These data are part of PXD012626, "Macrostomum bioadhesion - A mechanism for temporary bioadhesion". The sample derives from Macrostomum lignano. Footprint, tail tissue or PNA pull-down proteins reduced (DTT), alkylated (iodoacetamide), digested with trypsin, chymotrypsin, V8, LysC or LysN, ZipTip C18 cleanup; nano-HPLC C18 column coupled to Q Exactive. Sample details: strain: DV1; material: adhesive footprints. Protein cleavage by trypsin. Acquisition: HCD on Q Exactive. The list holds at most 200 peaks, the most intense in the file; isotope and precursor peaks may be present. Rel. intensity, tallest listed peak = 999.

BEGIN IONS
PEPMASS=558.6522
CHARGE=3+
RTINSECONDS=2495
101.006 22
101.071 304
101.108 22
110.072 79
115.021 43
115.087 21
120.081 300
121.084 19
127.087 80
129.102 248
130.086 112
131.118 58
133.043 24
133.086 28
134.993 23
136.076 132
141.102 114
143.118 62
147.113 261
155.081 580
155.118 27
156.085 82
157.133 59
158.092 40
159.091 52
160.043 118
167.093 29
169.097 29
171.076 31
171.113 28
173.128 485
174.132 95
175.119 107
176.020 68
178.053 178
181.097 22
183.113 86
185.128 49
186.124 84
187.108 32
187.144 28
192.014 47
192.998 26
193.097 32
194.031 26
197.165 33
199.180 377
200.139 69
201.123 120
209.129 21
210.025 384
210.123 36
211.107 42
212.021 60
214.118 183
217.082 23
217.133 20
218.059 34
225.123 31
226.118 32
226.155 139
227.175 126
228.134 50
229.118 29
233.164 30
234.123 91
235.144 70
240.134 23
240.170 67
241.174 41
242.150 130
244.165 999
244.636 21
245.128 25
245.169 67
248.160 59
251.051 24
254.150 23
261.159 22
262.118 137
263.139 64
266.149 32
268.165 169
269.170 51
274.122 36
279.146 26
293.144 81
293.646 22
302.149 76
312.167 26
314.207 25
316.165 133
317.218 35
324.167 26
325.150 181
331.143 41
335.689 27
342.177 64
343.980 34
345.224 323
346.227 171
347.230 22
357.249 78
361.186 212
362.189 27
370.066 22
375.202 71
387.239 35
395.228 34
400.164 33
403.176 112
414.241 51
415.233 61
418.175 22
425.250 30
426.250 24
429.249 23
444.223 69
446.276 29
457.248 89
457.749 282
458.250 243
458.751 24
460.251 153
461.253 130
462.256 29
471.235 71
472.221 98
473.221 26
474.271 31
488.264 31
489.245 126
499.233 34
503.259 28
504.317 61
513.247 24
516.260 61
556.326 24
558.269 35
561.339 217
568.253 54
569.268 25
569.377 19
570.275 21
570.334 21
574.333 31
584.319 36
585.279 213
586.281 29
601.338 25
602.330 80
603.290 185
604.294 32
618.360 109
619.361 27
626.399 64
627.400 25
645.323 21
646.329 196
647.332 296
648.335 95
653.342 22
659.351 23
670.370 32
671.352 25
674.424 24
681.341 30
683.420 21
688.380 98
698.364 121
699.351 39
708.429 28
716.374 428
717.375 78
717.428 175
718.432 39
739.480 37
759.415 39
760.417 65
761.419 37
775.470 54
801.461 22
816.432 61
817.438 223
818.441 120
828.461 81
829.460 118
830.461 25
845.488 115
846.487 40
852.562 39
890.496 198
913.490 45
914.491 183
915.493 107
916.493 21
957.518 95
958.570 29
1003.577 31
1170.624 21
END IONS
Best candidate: IRAM[Oxidation]DLINIMVQLK
Posterior probability: 90%
PTMs: oxidation on M4 | Calculated monoisotopic mass: 1672.9368 Da | Precursor mass error: -1.2 ppm | Bonds covered: 7 of 13 | Order not fixed by the main ion series: I1-M4, N8-I9, V11-L13
Peaks accounted for: 101.071 [Q immonium], 101.108 [K immonium], 127.087 [b2-NH3++], 129.102 [y1-H2O], 130.086 [y1-NH3], 147.113 [y1], 244.165 [y4++], 244.636 [b4++], 293.144 [b5-H2O++], 293.646 [b5-H2O++ M+1], 302.149 [b5++], 415.233 [b7++], 471.235 [b4-NH3], 488.264 [b4], 585.279 [b5-H2O], 586.281 [b5-H2O M+1], 601.338 [y5-NH3], 603.290 [b5], 604.294 [b5 M+1], 618.360 [y5], 619.361 [y5 M+1], 688.380 [a6], 698.364 [b6-H2O], 699.351 [b6-NH3], 716.374 [b6], 717.375 [b6 M+1], 801.461 [a7], 828.461 [y7-NH3], 829.460 [b7], 830.461 [b7 M+1], 845.488 [y7], 846.487 [y7 M+1], 958.570 [y8]